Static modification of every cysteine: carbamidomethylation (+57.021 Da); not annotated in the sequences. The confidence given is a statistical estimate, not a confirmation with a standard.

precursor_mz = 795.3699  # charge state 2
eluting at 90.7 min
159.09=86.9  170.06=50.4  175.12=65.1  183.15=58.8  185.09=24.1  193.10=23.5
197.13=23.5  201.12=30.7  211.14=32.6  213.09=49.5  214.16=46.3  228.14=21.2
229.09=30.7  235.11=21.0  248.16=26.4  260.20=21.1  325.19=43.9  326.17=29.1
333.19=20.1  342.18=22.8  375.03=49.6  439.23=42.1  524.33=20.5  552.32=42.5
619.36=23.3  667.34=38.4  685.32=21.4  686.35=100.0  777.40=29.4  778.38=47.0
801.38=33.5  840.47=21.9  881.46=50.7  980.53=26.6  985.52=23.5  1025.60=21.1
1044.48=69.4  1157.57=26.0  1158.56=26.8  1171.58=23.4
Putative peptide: GYPDLGWDPVEGER
Conf.: 90%
Modifications: none
Elemental formula: C71H100N18O24
Neutral mass: 1588.725 Da
Peak identities:
686.35 → y6
159.09 → imm W
1044.48 → y9
175.12 → y1
801.38 → y7
326.17 → internal PDL
1158.56 → y10 13C
1157.57 → y10
193.10 → a2
685.32 → y12++

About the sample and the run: Sampled organism(s): Bombyx mori. Experimental condition: material: whole animal; time: pupa, day 3 post-pupation; stage: pupa. Enzyme: trypsin. Tandem mass spectra were obtained on Orbitrap Exploris 480 by means of HCD fragmentation.